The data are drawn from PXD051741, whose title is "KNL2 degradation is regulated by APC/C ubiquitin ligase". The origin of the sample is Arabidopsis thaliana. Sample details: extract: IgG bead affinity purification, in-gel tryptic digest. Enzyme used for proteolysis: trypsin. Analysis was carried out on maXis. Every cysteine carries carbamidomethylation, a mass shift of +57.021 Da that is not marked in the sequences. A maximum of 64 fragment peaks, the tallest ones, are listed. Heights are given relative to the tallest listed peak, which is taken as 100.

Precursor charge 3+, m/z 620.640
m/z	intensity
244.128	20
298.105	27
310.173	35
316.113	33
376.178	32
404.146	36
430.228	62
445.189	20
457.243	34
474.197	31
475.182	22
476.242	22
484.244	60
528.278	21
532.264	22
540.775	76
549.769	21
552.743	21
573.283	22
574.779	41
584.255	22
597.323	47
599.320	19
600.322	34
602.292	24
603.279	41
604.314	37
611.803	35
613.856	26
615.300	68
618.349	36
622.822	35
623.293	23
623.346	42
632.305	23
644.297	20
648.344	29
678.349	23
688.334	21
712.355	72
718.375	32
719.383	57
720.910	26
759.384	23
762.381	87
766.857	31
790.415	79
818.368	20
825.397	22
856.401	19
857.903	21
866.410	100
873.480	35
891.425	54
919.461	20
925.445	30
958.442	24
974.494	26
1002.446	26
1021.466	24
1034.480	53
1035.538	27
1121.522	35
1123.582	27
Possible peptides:
1. KPEEIN[Deamidated]KEEYAAFYK (very strong, 99%)
PTMs: deamidation on N6 | Chemical formula: C86H126N18O28 | Monoisotopic mass: 1858.8989 Da | Intensity explained: 37% | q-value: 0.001 | Order taken from the database: P2-E4, K7-E8, Y14-K15
Annotated peaks:
| m/z | ion |
|---|---|
| 866.41 | y14(2+) |
| 762.38 | y6 |
| 540.78 | b9-18(2+) |
| 712.36 | b6 |
| 484.24 | b4 |
| 891.43 | y7 |
| 597.32 | b5 |
| 574.78 | y9(2+) |
| 310.17 | y2 |
| 457.24 | y3 |
| 766.86 | b13-18(2+) |
| 1002.45 | y8-18 |
| 623.29 | y10-18(2+) |
| 632.31 | y10(2+) |
| 584.26 | internal PEEIN[Deamidated] |
| 476.24 | b8-18(2+) |
| 857.90 | y14-17(2+) |
| 549.77 | b9(2+) |
| 528.28 | y4 |
| 599.32 | y5 |